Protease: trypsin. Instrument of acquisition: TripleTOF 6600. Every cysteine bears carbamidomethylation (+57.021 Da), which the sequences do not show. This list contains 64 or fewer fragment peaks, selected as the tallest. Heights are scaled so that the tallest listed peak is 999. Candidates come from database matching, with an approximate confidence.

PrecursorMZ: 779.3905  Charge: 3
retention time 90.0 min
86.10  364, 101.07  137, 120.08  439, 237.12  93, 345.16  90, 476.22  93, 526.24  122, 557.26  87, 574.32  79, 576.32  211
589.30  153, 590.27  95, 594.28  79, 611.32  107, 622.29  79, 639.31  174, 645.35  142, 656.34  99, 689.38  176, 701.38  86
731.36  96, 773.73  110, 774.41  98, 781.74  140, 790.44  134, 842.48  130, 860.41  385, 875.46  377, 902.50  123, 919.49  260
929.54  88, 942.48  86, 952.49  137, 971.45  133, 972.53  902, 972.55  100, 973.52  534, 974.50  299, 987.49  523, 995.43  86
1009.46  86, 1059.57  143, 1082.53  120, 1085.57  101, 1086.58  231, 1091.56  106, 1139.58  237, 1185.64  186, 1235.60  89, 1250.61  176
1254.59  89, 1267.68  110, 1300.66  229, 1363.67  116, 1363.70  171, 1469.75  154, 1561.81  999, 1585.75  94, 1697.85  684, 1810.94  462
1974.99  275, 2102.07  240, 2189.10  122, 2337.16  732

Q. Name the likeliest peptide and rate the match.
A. FSQYLLDSDKGYETLMQLGK, probability 99%

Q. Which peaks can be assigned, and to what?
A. 576.32 is y5, 790.44 is y7, 919.49 is y8, 1139.58 is y10, 1267.68 is y11, 1469.75 is y13, 1697.85 is y15, 1810.94 is y16, 987.49 is y17++, 2102.07 is y18, 2189.10 is y19, 639.31 is b5, 1254.59 is b11, 345.16 is b3-H2O, 622.29 is b5-NH3, 611.32 is a5, 773.73 is p-NH3+++, 86.10 is imm L/I, 101.07 is imm Q, 120.08 is imm F

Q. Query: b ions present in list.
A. b5 and b11.

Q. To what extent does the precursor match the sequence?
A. With a calculated m/z of 779.3875, the error comes to +3.9 ppm.

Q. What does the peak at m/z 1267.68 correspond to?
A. Peak at m/z 1267.68, assigned y11: the last 11 residues (KGYETLMQLGK), charge 1+.